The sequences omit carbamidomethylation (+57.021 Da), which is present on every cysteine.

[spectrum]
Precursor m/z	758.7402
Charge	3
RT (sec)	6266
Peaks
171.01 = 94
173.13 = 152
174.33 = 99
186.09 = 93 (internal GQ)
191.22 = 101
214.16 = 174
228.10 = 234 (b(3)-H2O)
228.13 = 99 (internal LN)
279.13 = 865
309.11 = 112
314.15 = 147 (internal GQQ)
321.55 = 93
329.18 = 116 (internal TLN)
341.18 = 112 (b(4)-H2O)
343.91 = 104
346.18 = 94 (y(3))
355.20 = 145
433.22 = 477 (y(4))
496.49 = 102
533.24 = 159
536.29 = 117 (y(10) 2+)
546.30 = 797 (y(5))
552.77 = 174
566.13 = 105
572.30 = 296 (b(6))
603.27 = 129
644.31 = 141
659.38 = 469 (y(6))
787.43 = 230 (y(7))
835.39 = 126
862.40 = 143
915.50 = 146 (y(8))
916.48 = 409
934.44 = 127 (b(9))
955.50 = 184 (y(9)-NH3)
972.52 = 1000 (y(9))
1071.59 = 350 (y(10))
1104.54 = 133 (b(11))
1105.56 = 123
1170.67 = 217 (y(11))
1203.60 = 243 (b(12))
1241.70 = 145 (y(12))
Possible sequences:
  GSTLNVSQM(ox)VAVVGQQIISGNR (prob. 0.90)
Chemical formula: C94H164N30O33S | Intensity explained: 62% | Backbone bonds with an ion: 12 of 21 | Protein: DNA-directed RNA polymerase III subunit RPC1 (RPO31, P04051) | Residues: 801-822 | Species: Saccharomyces cerevisiae | Observed mass: 2273.199 Da | Stretches of unproven order: G1-V6, S7-M9, G20-R22

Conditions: Sample origin: Saccharomyces cerevisiae. Sample conditions: treatment: anti-FLAG pull-down (bait Xrn1-FLAG); extract: SDS-PAGE in-gel tryptic digest. Protein digestion was performed with trypsin. Acquisition: HCD on Q Exactive.